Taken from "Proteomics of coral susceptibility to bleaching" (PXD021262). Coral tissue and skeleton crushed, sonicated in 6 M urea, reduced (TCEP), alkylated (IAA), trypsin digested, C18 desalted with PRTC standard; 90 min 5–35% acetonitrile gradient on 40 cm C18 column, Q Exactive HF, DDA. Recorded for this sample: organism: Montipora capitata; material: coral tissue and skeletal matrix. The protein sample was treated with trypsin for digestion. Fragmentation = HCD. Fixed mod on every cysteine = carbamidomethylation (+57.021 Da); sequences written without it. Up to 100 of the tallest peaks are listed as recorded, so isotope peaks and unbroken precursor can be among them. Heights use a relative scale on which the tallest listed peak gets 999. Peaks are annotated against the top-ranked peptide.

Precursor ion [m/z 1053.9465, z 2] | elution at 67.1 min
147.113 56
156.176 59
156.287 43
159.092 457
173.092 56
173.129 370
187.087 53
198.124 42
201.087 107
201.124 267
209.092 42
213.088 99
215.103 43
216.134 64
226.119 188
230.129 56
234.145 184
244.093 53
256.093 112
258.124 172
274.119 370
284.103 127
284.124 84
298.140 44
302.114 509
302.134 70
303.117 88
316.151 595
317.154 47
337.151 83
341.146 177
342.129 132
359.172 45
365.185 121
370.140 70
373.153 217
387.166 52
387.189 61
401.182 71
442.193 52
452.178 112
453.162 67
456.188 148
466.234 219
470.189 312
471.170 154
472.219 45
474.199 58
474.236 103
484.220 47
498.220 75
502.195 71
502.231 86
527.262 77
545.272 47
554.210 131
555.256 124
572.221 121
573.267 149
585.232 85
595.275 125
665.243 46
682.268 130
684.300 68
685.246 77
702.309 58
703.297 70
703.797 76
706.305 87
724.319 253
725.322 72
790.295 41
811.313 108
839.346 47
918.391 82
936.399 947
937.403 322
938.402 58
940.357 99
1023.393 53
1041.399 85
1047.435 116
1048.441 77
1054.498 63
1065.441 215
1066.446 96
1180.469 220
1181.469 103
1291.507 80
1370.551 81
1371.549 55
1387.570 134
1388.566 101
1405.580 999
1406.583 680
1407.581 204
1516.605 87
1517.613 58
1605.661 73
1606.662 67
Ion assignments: 147.113 y1, 234.145 y2, 365.185 y3, 1605.661 y14, 201.124 b2, 316.151 b3, 502.231 b4, 573.267 b5, 216.134 y2-18, 1516.605 y13-18, 298.140 b3-18, 484.220 b4-18, 555.256 b5-18, 173.129 a2, 474.236 a4, 545.272 a5, 284.124 internal ADP, 341.146 internal DPQ, 373.153 internal DWA, 401.182 internal VDW, 470.189 internal PQDE, 472.219 internal VDWA, 159.092 imm W, 317.154 b3 isotope, 1517.613 y13-18 isotope, 1606.662 y14 isotope
Leading candidate: TVDWADPQDEP[+15.9949]DEEVMSK [0.35]; TVDWADP[+15.9949]QDEPDEEVMSK [0.35]; TVDWADPQDEPDEEVM[+15.9949]SK [0.05]
The fragments leave the site open.
Observed mass: 2105.878 Da